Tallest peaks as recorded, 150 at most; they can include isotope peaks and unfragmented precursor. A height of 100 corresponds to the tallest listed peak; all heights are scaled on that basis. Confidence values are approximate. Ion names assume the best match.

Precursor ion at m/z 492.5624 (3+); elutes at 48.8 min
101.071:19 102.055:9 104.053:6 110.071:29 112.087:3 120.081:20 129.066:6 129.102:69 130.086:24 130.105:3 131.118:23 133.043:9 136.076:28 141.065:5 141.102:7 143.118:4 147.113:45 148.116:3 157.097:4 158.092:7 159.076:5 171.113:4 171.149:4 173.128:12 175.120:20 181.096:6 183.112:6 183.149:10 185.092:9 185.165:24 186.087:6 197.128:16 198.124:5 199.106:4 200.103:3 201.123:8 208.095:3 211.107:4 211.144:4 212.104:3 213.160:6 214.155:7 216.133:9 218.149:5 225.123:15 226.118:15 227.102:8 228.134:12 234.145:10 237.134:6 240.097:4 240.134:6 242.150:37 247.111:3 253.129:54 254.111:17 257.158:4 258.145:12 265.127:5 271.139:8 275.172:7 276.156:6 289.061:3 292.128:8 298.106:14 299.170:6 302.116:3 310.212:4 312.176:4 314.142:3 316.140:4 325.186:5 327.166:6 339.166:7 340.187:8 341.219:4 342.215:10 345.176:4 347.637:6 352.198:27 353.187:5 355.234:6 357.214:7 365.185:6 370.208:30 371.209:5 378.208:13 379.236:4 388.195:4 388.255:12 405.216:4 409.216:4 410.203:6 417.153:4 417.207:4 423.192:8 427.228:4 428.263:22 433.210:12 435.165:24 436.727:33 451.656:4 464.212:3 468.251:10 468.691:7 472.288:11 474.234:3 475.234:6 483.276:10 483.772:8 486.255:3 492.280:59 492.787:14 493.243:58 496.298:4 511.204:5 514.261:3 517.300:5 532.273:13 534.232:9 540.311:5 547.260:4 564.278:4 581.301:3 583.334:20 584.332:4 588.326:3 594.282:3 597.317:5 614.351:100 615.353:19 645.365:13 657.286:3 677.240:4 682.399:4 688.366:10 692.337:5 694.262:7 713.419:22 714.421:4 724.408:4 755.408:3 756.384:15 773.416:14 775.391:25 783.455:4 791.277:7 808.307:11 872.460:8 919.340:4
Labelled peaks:
147.113	y1
298.106	y2
435.165	y3
534.232	y4
694.262	y5
347.637	y5^2
808.307	y6
468.691	y7^2
242.150	b2
355.234	b3
540.311	b5
129.102	y1-H2O
130.086	y1-NH3
417.153	y3-H2O
677.240	y5-NH3
791.277	y6-NH3
919.340	y7-NH3
225.123	b2-NH3
214.155	a2
101.071	imm(Q)
110.071	imm(H)
133.043	imm(C(cam))
130.105	y1-H2O+i
148.116	y1+i
Putative peptide: LQINAQNC[Carbamidomethyl]VHC[Trioxidation]K [90%]
Modifications: carbamidomethylation on C8 and trioxidation on C11 | Formula: C58H98N20O21S2 | Calculated mass: 1474.6657 Da | Cleavages seen: 9 of 11 | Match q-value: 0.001 | Residues the ladder does not order: L1-Q2, N4-A5

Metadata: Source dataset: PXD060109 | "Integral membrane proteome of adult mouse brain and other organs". Sample: Mus musculus. Sample conditions: genotype: wild type; material: heart; extract: integral membrane fraction (carbonate-extracted); time: adult. Peptides were produced with trypsin as the protease.